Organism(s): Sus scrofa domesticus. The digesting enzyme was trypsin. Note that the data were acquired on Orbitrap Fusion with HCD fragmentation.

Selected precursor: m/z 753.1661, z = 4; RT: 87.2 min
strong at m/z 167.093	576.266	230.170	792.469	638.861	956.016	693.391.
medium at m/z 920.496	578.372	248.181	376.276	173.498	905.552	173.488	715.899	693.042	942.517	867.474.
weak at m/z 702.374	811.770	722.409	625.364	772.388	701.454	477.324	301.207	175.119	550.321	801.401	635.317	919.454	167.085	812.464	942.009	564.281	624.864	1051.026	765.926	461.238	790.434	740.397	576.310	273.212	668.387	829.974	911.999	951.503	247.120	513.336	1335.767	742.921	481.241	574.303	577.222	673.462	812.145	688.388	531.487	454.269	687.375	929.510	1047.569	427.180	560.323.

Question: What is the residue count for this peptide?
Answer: Length: 21 residues.

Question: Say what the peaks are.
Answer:
576.266	b3
230.170	whole tag
792.469	y5
638.861	b7(2+)
956.016	b14(2+)
920.496	b13(2+)
578.372	y3
376.276	y1
905.552	y6
715.899	b9(2+)
867.474	y14(2+)
702.374	b15(3+)
772.388	b5
701.454	int PVFK(+229.16)
477.324	y2
301.207	b1
550.321	y7(2+)
919.454	b6
564.281	int PGPPTN
461.238	b2
790.434	y12(2+)
273.212	a1
481.241	int PPTNA

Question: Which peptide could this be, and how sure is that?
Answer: (+229.16)-AC(+57.02)DPVFK(+229.16)PGPPTNAH(+57.02)IVDTTK(+229.16)
How sure: 90%